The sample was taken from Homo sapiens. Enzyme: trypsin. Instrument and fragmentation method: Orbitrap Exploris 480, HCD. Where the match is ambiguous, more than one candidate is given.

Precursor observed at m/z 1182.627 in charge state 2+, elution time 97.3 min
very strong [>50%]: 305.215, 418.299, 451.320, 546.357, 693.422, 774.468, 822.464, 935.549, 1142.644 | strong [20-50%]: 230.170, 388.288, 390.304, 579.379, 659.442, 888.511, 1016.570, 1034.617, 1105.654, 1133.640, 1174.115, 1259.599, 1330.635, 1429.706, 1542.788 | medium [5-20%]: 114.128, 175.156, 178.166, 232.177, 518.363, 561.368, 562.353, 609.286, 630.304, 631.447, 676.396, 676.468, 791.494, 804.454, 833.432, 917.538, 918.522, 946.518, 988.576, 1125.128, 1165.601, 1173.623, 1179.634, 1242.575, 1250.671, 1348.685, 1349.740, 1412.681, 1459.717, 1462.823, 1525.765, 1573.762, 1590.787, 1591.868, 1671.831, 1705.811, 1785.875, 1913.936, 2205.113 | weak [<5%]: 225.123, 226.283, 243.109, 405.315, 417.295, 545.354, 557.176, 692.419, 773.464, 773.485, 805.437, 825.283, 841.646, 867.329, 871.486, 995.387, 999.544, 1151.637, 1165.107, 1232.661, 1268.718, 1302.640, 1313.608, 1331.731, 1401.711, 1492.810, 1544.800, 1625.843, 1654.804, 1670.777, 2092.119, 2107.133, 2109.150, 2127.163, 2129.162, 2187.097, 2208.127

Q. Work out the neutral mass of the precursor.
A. From (m/z − 1.00728) × 2 we get 2363.239 Da.

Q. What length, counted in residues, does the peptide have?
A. Length: 14 residues.

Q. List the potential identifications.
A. [+304.2071]-LQLDNQY[+79.9663]AVLENQK[+304.2071]
Reliability: high

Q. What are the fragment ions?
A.
| m/z | ion |
|---|---|
| 774.468 | b4 |
| 546.357 | b2 |
| 418.299 | b1 |
| 935.549 | y5 |
| 451.320 | y1 |
| 693.422 | y3 |
| 822.464 | y4 |
| 305.215 | tag ion |
| 1429.706 | b9 |
| 888.511 | b5 |
| 1105.654 | y7 |
| 1016.570 | b6 |
| 1034.617 | y6 |
| 659.442 | b3 |
| 1259.599 | b7 |
| 579.379 | y2 |
| 1133.640 | prec-H3PO4^2 |
| 1330.635 | b8 |
| 390.304 | a1 |
| 1174.115 | prec-NH3^2 |
| 1542.788 | b10 |
| 1590.787 | y10 |
| 804.454 | y4-H2O |
| 631.447 | a3 |
| 1671.831 | b11 |
| 1348.685 | y8 |
| 562.353 | y2-NH3 |
| 1173.623 | prec-H2O^2 |
| 1412.681 | b9-NH3 |
| 917.538 | y5-H2O |
| 988.576 | a6 |
| 1242.575 | b7-NH3 |
| 1459.717 | y9-NH3 |
| 518.363 | a2 |
| 918.522 | y5-NH3 |
| 1573.762 | y10-NH3 |
| 1705.811 | y11 |
| 1785.875 | b12 |
| 561.368 | y2-H2O |
| 1525.765 | b10-NH3 |
| 676.396 | y3-NH3 |
| 1913.936 | b13 |
| 1401.711 | a9 |
| 243.109 | int NQ |
| 805.437 | y4-NH3 |
| 1302.640 | a8 |
| 1313.608 | b8-NH3 |
| 557.176 | int NQY[+79.9663]A |
| 999.544 | b6-NH3 |
| 871.486 | b5-NH3 |
| 1654.804 | b11-NH3 |

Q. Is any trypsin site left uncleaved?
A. Count: 0.

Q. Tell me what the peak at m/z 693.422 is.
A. The m/z 693.422 peak is y3, meaning the last 3 residues (NQK), charge 1+.

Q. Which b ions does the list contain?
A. b1, b2, b3, b4, b5, b6, b7, b8, b9, b10, b11, b12 and b13.